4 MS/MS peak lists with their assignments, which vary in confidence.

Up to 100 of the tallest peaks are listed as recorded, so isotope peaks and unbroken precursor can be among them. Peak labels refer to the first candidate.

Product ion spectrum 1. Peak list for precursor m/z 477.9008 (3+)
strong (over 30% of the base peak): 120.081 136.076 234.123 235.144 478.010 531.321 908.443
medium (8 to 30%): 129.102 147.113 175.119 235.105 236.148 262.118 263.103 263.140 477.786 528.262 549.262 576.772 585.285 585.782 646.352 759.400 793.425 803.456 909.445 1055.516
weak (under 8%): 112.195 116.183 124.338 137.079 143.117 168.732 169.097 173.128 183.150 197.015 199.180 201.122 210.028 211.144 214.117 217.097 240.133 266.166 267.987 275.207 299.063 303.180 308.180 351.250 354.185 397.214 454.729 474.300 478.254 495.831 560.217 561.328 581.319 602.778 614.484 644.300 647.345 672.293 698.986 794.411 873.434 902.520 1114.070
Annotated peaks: 147.113 = y1, 275.207 = y2, 474.300 = y4, 531.321 = y5, 266.166 = y5(2+), 646.352 = y6, 793.425 = y7, 397.214 = y7(2+), 908.443 = y8, 454.729 = y8(2+), 1055.516 = y9, 528.262 = y9(2+), 585.285 = y10(2+), 263.140 = b2, 129.102 = y1-18, 576.772 = y10-17(2+), 235.144 = a2, 214.117 = int VN, 234.123 = int NF-28, 262.118 = int NF, 263.103 = int FD, 120.081 = F immonium, 136.076 = Y immonium, 137.079 = Y immonium+i, 236.148 = a2+i, 585.782 = y10(2+)+i, 909.445 = y8+i
Interpretation: YVNFDFDGAQKK
Confidence: 0.99
PTMs: none
Neutral mass: 1430.681 Da

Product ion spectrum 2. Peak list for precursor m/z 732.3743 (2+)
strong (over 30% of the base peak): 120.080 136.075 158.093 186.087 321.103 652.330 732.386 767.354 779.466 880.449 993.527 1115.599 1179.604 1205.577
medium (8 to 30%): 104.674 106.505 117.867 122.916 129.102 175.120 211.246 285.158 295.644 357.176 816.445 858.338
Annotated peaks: 652.330 = y6, 767.354 = y7, 880.449 = y8, 993.527 = y9, 1179.604 = y11, 186.087 = b2, 285.158 = b3, 129.102 = y1-18, 816.445 = y8-64, 1115.599 = y11-64, 158.093 = a2, 357.176 = int AVDA
Interpretation: NAVDALIDSM[Oxidation]SLAK
Confidence: 0.90
PTMs: oxidation on M10
Neutral mass: 1462.734 Da

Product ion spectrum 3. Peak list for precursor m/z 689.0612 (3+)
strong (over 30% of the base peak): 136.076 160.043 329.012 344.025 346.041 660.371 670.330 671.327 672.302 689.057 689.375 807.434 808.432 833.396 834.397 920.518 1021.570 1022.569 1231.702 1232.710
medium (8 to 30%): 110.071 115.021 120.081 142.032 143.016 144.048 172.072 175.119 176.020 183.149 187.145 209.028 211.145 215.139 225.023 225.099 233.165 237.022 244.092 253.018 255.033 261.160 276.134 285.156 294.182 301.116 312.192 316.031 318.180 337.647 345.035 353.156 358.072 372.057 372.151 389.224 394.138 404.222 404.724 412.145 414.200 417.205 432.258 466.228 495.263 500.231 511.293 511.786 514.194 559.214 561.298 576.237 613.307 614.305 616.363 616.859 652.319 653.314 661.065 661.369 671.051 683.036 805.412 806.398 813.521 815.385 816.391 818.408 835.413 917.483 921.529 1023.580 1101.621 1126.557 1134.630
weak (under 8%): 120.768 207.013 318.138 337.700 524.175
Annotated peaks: 175.119 = y1, 225.099 = b2, 353.156 = b3, 500.231 = b4, 613.307 = b5, 670.330 = b6, 833.396 = b7, 417.205 = b7(2+), 652.319 = b6-18, 653.314 = b6-17, 815.385 = b7-18, 1126.557 = b10-18, 294.182 = int PIT-18, 312.192 = int PIT, 318.180 = int FIG, 110.071 = H immonium, 120.081 = F immonium, 136.076 = Y immonium, 614.305 = b5+i, 816.391 = b7-18+i, 834.397 = b7+i
Interpretation: HSQFIGYPITLFVEKKR selected as M+2
Confidence: 0.35
Next best: another sequence or form (prob. 0.65)
Neutral mass: 2064.162 Da (M+2 peak)

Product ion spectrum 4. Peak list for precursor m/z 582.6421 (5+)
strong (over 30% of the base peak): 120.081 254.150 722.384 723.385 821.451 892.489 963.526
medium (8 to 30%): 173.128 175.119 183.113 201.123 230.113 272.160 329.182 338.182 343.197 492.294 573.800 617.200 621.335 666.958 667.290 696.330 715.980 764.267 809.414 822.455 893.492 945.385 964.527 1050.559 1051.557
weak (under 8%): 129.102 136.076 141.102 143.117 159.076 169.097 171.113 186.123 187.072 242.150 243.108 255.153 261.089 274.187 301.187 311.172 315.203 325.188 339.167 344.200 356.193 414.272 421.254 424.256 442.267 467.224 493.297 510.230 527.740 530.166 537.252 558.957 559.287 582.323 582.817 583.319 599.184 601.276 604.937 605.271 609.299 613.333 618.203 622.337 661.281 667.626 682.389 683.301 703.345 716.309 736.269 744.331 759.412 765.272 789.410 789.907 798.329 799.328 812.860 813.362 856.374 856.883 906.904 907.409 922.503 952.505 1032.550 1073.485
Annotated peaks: 175.119 = y1, 467.224 = y3, 683.301 = y5, 798.329 = y6, 945.385 = y7, 1073.485 = y8, 537.252 = y8(2+), 744.331 = y11(2+), 812.860 = y12(2+), 856.374 = y13(2+), 906.904 = y14(2+), 604.937 = y14(3+), 666.958 = y16(3+), 715.980 = y17(3+), 530.166 = b4, 617.200 = b5, 764.267 = b6, 599.184 = b5-18, 736.269 = a6, 120.081 = F immonium, 136.076 = Y immonium, 605.271 = y14(3+)+i, 618.203 = b5+i, 667.290 = y16(3+)+i, 667.626 = y16(3+)+2i, 716.309 = y17(3+)+i, 765.272 = b6+i, 799.328 = y6+i, 813.362 = y12(2+)+i, 856.883 = y13(2+)+i, 907.409 = y14(2+)+i
Interpretation: C[Pyro-carbamidomethyl]RDDSFFGETSHNYHKFDSEYER
Confidence: 0.70
Next best: another sequence or form (prob. 0.30)
Neutral mass: 2908.174 Da

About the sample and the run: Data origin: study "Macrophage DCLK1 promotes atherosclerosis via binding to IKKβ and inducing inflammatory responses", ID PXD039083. The sample comes from Homo sapiens. Digestion enzyme: trypsin. Spectra were acquired by HCD fragmentation; the instrument was Q Exactive Plus.